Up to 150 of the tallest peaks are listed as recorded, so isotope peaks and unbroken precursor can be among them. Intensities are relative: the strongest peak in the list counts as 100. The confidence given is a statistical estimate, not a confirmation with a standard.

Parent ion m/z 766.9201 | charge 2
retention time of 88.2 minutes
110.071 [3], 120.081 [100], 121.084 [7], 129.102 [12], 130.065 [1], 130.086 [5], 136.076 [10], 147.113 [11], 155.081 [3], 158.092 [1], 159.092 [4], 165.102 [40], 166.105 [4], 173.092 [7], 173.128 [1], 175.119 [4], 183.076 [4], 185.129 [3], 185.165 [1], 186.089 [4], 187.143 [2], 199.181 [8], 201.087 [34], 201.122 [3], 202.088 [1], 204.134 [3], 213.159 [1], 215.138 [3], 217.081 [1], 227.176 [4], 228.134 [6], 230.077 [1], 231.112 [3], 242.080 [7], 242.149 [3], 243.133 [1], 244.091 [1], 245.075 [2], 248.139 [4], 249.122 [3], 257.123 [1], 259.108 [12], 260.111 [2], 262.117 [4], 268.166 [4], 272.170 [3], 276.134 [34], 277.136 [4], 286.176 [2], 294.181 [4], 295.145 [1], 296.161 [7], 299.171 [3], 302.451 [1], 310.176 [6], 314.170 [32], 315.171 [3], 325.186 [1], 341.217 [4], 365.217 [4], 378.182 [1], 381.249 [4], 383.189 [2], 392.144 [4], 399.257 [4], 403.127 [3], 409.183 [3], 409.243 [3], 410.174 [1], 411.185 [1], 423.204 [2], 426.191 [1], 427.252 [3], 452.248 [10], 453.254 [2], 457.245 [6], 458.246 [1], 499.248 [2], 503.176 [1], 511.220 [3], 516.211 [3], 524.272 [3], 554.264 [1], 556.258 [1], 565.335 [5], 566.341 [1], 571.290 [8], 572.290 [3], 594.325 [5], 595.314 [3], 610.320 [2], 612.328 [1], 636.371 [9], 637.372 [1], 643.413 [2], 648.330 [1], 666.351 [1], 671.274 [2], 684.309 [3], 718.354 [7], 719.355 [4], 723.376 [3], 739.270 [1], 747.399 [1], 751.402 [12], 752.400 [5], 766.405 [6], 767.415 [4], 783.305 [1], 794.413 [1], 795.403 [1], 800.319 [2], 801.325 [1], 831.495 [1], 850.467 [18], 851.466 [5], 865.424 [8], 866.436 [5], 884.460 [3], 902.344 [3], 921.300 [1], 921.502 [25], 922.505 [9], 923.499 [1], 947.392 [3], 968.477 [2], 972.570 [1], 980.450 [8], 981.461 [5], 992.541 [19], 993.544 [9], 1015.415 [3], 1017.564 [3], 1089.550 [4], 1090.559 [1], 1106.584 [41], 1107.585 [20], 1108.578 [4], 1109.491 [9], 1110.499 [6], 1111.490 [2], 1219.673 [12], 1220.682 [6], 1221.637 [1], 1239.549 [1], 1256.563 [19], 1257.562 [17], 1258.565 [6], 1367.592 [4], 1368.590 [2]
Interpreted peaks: 147.113 = y1+; 294.181 = y2+; 365.217 = y3+; 452.248 = y4+; 565.335 = y5+; 636.371 = y6+; 751.402 = y7+; 850.467 = y8+; 921.502 = y9+; 992.541 = y10+; 1106.584 = y11+; 1219.673 = y12+; 201.087 = b2+; 314.170 = b3+; 427.252 = b4+; 612.328 = b6+; 129.102 = y1-H2O+; 130.086 = y1-NH3+; 1089.550 = y11-NH3+; 183.076 = b2-H2O+; 296.161 = b3-H2O+; 409.243 = b4-H2O+; 524.272 = b5-NH3+; 594.325 = b6-H2O+; 595.314 = b6-NH3+; 666.351 = b7-NH3+; 1221.637 = b13-H2O+; 173.092 = a2+; 286.176 = a3+; 399.257 = a4+; 158.092 = internal NA-CO; 173.128 = internal LS-CO; 185.129 = internal AL; 186.089 = internal NA; 199.181 = internal LI-CO; 201.122 = internal LS; 227.176 = internal LI; 228.134 = internal IN; 242.149 = internal AAV; 257.123 = internal NAA; 299.171 = internal INA; 341.217 = internal LIN; 120.081 = immonium F; 121.084 = immonium F isotope; 202.088 = b2+ isotope; 315.171 = b3+ isotope; 453.254 = y4+ isotope; 566.341 = y5+ isotope; 637.372 = y6+ isotope; 752.400 = y7+ isotope; 851.466 = y8+ isotope; 922.505 = y9+ isotope; 993.544 = y10+ isotope; 1090.559 = y11-NH3+ isotope; 1107.585 = y11+ isotope; 1220.682 = y12+ isotope
Proposed peptides:
1. EALINAAVDALSAFK (confidence 99%)
Theoretical neutral mass: 1531.8246 Da | Mass error: +0.7 ppm | Share of listed intensity explained: 57% | Bonds covered: 13 of 14 | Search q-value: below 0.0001 | Neutral mass: 1531.826 Da | Residues the ladder does not order: E1-A2
Apparently also in the isolation window: FQFEDFFNFYK (2+), giving 276.134 = b2+; 310.176 = y2+; 423.204 = b3+; 457.245 = y3+; 571.290 = y4+; 718.354 = y5+; 865.424 = y6+; 980.450 = y7+; 1109.491 = y8+; 1256.563 = y9+

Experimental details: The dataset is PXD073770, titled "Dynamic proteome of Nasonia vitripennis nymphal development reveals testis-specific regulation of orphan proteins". Sample: Nasonia vitripennis. Digestion of the proteins employed trypsin. The instrument used was Q Exactive HF.